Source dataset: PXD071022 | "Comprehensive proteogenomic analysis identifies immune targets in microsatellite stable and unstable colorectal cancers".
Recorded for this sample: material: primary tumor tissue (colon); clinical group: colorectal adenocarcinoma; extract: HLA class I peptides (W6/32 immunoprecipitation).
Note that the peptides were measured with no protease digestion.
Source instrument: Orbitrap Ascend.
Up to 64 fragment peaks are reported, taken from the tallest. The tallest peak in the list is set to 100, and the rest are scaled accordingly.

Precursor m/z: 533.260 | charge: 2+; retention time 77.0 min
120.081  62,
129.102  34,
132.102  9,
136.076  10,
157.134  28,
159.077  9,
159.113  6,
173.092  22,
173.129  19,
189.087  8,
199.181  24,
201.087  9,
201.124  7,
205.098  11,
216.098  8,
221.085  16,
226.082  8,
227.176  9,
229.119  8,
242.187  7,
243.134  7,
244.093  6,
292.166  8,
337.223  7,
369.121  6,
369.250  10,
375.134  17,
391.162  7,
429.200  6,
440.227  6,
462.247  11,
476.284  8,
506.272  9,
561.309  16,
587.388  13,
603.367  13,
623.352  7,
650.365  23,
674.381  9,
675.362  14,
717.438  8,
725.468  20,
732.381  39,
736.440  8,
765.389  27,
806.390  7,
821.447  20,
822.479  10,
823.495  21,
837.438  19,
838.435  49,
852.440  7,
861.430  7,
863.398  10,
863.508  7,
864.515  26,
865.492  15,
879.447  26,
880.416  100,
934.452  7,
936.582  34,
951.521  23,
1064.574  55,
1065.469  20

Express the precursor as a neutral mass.
With 1.00728 as the proton mass, (m/z − 1.00728) × 2 = 1064.505 Da.

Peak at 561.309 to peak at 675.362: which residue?
The peaks are 114.053 apart, matching asparagine (N) with residue mass 114.043.

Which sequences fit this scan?
GEFGNVTRW - almost certain

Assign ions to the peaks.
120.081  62 [immonium F],
129.102  34 [?],
132.102  9 [?],
136.076  10 [?],
157.134  28 [?],
159.077  9 [a2],
159.113  6 [?],
173.092  22 [?],
173.129  19 [?],
189.087  8 [?],
199.181  24 [?],
201.087  9 [?],
201.124  7 [?],
205.098  11 [y1],
216.098  8 [?],
221.085  16 [?],
226.082  8 [?],
227.176  9 [?],
229.119  8 [?],
242.187  7 [?],
243.134  7 [?],
244.093  6 [?],
292.166  8 [?],
337.223  7 [?],
369.121  6 [?],
369.250  10 [?],
375.134  17 [?],
391.162  7 [b4],
429.200  6 [?],
440.227  6 [y7(2+)],
462.247  11 [y3],
476.284  8 [?],
506.272  9 [?],
561.309  16 [y4],
587.388  13 [?],
603.367  13 [?],
623.352  7 [?],
650.365  23 [?],
674.381  9 [?],
675.362  14 [y5],
717.438  8 [?],
725.468  20 [?],
732.381  39 [y6],
736.440  8 [?],
765.389  27 [?],
806.390  7 [?],
821.447  20 [?],
822.479  10 [?],
823.495  21 [?],
837.438  19 [?],
838.435  49 [?],
852.440  7 [?],
861.430  7 [b8],
863.398  10 [?],
863.508  7 [?],
864.515  26 [?],
865.492  15 [?],
879.447  26 [y7],
880.416  100 [?],
934.452  7 [?],
936.582  34 [?],
951.521  23 [?],
1064.574  55 [?],
1065.469  20 [?]

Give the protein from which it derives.
E3 ubiquitin-protein ligase RNFT1 (RNFT1, Q5M7Z0), residues 313 to 321.

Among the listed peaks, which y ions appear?
y1, y3, y4, y5, y6 and y7.